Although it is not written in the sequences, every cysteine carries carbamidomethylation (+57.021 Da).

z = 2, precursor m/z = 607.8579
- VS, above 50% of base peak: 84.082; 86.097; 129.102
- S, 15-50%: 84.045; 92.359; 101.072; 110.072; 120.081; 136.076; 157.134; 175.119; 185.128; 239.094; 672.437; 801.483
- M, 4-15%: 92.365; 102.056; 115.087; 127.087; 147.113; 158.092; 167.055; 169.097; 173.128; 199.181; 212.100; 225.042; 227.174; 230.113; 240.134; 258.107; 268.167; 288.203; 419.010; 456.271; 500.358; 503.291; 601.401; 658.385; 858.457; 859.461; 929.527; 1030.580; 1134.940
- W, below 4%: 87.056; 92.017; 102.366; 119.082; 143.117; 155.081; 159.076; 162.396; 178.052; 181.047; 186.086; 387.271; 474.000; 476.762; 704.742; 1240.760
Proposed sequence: ALTQEATLVLR
Conf.: very high
Alternatives: -
Mass error: -1.5 ppm
Explained intensity: 45%
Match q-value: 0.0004
Species: Salmo salar
Marked peaks:
- 84.045: imm E-H2O
- 86.097: imm L/I
- 101.072: imm Q
- 102.056: imm E
- 157.134: a2
- 158.092: y1-NH3
- 175.119: y1
- 185.128: b2
- 268.167: b3-H2O
- 288.203: y2
- 387.271: y3
- 456.271: y8-H2O²⁺
- 500.358: y4
- 601.401: y5
- 672.437: y6
- 801.483: y7
- 929.527: y8
- 1030.580: y9

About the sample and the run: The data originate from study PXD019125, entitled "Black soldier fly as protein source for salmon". The sample comes from Salmo salar. The sample was digested using trypsin. The peptide ions were fragmented by HCD; the mass spectrometer was Q Exactive.